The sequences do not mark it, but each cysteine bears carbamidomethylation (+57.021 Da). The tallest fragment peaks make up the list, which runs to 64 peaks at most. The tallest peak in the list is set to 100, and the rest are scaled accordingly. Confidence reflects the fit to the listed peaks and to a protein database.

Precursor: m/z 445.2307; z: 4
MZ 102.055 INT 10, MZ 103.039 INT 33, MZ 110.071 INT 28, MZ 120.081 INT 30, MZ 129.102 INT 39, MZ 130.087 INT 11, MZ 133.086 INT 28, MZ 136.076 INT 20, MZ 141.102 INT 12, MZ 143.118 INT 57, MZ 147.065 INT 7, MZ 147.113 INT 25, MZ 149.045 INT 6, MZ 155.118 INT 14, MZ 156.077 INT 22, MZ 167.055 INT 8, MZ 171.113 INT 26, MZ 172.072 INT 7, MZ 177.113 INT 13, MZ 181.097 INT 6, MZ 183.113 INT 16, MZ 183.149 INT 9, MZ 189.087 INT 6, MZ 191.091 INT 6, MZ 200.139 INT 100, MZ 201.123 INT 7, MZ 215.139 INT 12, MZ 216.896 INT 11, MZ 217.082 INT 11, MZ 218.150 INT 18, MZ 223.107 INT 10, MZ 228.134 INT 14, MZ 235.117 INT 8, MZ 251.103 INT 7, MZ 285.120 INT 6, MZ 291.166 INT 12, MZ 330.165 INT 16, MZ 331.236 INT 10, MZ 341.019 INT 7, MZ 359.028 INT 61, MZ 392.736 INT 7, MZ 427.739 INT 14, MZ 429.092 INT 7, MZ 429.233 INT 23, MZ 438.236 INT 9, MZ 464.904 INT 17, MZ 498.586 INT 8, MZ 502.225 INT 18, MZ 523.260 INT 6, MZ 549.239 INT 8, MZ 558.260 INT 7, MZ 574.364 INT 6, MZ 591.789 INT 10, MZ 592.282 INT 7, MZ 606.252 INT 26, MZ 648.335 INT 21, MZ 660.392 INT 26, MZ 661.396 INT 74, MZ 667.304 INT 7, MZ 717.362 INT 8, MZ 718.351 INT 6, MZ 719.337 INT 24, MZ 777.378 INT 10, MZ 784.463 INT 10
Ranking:
1) NGLTPLHVAAHYDNQK (strong, 90%)
Modifications: none
Chemical formula: C78H120N24O24
Calculated mass: 1776.8907 Da
Error: +1.7 ppm
Bonds covered: 8 of 15
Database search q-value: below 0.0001
Source protein: Ankyrin-2 (ANK2, Q01484)
Precursor neutral mass: 1776.894 Da
Residues whose order the peaks leave open: N1-G2, V8-H11, Y12-Q15
Ion assignments:
y1: 147.113
y5: 667.304
y9²⁺: 523.260
y10²⁺: 591.789
y11²⁺: 648.335
y12³⁺: 464.904
y13³⁺: 498.586
b2: 172.072
y1-H2O: 129.102
y1-NH3: 130.087
H immonium: 110.071
Y immonium: 136.076

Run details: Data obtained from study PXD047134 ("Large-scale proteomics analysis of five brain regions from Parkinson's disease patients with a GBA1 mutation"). The material is from Homo sapiens. Enzymatic digestion was performed using trypsin. Spectra from Q Exactive HF, fragmentation method HCD.